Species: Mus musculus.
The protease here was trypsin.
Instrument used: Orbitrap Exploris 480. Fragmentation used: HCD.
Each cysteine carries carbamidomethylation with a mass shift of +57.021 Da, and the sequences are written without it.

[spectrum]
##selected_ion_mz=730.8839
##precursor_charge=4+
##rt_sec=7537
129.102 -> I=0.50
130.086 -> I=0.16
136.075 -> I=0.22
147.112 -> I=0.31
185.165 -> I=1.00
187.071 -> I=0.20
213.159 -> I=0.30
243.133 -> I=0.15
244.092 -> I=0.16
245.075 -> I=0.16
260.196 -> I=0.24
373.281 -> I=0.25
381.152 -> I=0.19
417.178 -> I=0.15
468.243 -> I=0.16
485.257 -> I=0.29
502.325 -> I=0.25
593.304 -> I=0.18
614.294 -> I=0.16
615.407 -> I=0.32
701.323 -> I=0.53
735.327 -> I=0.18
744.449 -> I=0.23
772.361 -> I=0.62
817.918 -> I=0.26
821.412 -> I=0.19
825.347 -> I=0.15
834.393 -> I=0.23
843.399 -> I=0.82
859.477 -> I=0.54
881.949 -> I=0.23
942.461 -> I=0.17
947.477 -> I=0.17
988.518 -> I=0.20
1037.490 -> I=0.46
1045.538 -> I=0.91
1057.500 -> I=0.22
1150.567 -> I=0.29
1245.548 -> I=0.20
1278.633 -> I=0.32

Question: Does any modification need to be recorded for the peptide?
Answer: None.

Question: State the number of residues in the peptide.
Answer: It contains 25 residues.

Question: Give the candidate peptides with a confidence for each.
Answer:
1. LVENHLDSEIQKLDQIGEDELELLK [0.99]

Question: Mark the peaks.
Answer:
ion	m/z
a2	185.17
y9	1045.54
y7	859.48
y1-H2O	129.10
b9	1037.49
b11	1278.63
y5	615.41
y1	147.11
b2	213.16
b10	1150.57
int. ELEL	485.26
b14++	817.92
y4	502.33
y3	373.28
y2	260.20
y6	744.45
b15++	881.95
y8	988.52
int. GE	187.07
int. ENH	381.15
b7	821.41
b5	593.30
int. ED	245.08
y1-NH3	130.09
int. EN	244.09
int. EI	243.13
Another precursor seems to contribute: AGYTDQVVIGMDVAASEFYR/3 at m/z 731.35, with y4 614.29, y5 701.32, b7 735.33, y6 772.36, b8 834.39, y7 843.40, y8 942.46, b9 947.48, y9 1057.50, y11 1245.55